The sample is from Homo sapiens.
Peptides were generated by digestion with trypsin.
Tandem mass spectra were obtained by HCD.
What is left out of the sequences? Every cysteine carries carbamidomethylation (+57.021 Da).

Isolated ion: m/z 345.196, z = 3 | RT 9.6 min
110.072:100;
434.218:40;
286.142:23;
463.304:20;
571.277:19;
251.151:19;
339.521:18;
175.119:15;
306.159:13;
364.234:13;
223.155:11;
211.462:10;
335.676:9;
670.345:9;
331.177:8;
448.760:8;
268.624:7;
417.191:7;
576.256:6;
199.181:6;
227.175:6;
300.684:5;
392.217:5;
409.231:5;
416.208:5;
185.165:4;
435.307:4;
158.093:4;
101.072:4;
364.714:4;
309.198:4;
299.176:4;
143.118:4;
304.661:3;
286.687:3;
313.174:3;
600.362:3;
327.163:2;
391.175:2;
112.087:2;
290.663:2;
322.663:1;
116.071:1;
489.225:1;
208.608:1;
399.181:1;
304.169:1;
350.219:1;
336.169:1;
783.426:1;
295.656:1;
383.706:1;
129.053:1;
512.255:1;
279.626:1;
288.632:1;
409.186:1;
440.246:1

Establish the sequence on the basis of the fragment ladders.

Taking the precursor at m/z 345.196 with its charge of 3+, we get a neutral mass of 1032.566 Da.

With water plus a proton (19.018) as the starting point, the y ladder from the C-terminus reads:
y1 175.119: +156.101 = R
y2 306.159: +131.040 = M
y3 434.218: +128.059 = Q
y4 571.277: +137.059 = H
y5 670.345: +99.068 = V
y6 783.426: +113.081 = L/I
From the last y ion to the intact peptide (MH+): 250.15 = a gap that may be H + L/I (this step gives no order)

b ions in order from the N-terminus, measured from a proton (1.007):
b2 251.151: +250.144 = a gap that may be H + L/I (this step gives no order)
b3 364.234: +113.083 = L/I
b4 463.304: +99.070 = V
b5 600.362: +137.058 = H
Taking water and the last b ion from MH+ leaves 415.20 = residues not identified by this step

These steps get as far as (250.144 Da)LVHQMR, leaving the gaps open. L is written for L/I.

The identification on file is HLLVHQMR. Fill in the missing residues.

HL weighs 250.143, for the gap of 250.144.
Peptide mass: 1032.565 Da (calculated).

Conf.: confident
Peak identities: 175.12 (y1), 306.16 (y2), 434.22 (y3), 571.28 (y4), 286.14 (y4^2), 670.35 (y5), 335.68 (y5^2), 783.43 (y6), 392.22 (y6^2), 448.76 (y7^2), 251.15 (b2), 364.23 (b3), 463.30 (b4), 600.36 (b5), 300.68 (b5^2), 364.71 (b6^2), 158.09 (y1-17), 416.21 (y3-18), 417.19 (y3-17), 327.16 (y5-17^2), 383.71 (y6-17^2), 440.25 (y7-17^2), 223.16 (a2), 435.31 (a4), 339.52 (prec-17^3), 199.18 (internal LL-28), 227.18 (internal LL), 350.22 (internal LVH), 101.07 (immonium Q), 110.07 (immonium H), 112.09 (immonium R-17)